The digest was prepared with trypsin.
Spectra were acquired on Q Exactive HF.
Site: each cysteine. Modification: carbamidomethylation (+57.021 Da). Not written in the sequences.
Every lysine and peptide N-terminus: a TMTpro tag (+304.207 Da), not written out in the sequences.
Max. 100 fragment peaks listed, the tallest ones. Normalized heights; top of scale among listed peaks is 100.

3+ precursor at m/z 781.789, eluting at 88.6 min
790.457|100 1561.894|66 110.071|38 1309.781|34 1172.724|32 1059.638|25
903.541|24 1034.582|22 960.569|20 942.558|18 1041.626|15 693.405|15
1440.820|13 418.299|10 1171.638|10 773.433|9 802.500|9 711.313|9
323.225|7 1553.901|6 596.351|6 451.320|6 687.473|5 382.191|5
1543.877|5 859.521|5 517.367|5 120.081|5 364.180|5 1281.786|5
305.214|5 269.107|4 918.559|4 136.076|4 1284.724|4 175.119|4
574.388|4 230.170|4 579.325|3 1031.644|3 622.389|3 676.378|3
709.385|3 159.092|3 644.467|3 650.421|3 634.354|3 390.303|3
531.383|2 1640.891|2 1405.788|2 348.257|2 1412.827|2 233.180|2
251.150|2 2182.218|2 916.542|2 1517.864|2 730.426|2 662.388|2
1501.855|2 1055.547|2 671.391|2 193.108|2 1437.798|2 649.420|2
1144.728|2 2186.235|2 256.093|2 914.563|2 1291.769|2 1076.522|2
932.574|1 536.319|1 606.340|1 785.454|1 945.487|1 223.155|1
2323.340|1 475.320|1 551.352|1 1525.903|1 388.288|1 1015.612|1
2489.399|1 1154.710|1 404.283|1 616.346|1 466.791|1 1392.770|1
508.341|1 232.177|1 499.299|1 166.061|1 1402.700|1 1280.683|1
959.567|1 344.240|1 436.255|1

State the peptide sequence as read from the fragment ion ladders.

A precursor at m/z 781.789 with charge 3+ means a neutral mass of 2342.345 Da.

y ions read from the C-terminal end; the starting point is water plus a proton (19.018):
y1 175.119: +156.101 = R
y ion 499.299: +324.180 = an unread stretch
y ion 596.351: +97.052 = P
y ion 693.405: +97.054 = P
y ion 790.457: +97.052 = P
y ion 903.541: +113.084 = L/I
y ion 1034.582: +131.041 = M
y ion 1171.638: +137.056 = H
y ion 1284.724: +113.086 = L/I
What remains between the final y ion and the whole peptide (MH+)? 1058.63 = an unread stretch

The b series goes from the N-terminus, and its starting value is a proton (1.007):
b1 418.299: +417.292 = L/I with the terminal +304.21
b2 517.367: +99.068 = V
b3 574.388: +57.021 = G
b4 687.473: +113.085 = L/I
b5 802.500: +115.027 = D
b6 859.521: +57.021 = G
b7 960.569: +101.048 = T
b8 1059.638: +99.069 = V
b9 1172.724: +113.086 = L/I
b10 1309.781: +137.057 = H
b11 1440.820: +131.039 = M
b12 1553.901: +113.081 = L/I

That gives LVGLDGTVLHMLPPP[gap 324.180]R; these steps do not settle the rest. Read L as L or I.

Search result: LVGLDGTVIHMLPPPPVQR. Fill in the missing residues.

PVQ accounts for the 324.180 gap (calc. 324.180).
Its calculated mass is 2342.347 Da, and the precursor gives 2342.345.

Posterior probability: 99%
Annotated peaks: immonium H at 110.071, y1+ at 175.119, int IH-CO at 223.155, int IH at 251.150, int HM at 269.107, cleaved tag at 305.214, int IHM at 382.191, a1+ at 390.303, b1+ at 418.299, y4+ at 499.299, b2+ at 517.367, b3+ at 574.388, y5-NH3+ at 579.325, y5+ at 596.351, int PPPPVQ at 616.346, y11-NH3++ at 634.354, y6-NH3+ at 676.378, b4+ at 687.473, y6+ at 693.405, y7-NH3+ at 773.433, y7+ at 790.457, b5+ at 802.500, b6+ at 859.521, y8+ at 903.541, a7+ at 932.574, b7-H2O+ at 942.558, b7+ at 960.569, a8+ at 1031.644, y9+ at 1034.582, b8-H2O+ at 1041.626, b8+ at 1059.638, a9+ at 1144.728, b9-H2O+ at 1154.710, y10+ at 1171.638, b9+ at 1172.724, a10+ at 1281.786, y11+ at 1284.724, b10-H2O+ at 1291.769, b10+ at 1309.781, a11+ at 1412.827, b11+ at 1440.820, a12+ at 1525.903, b12+ at 1553.901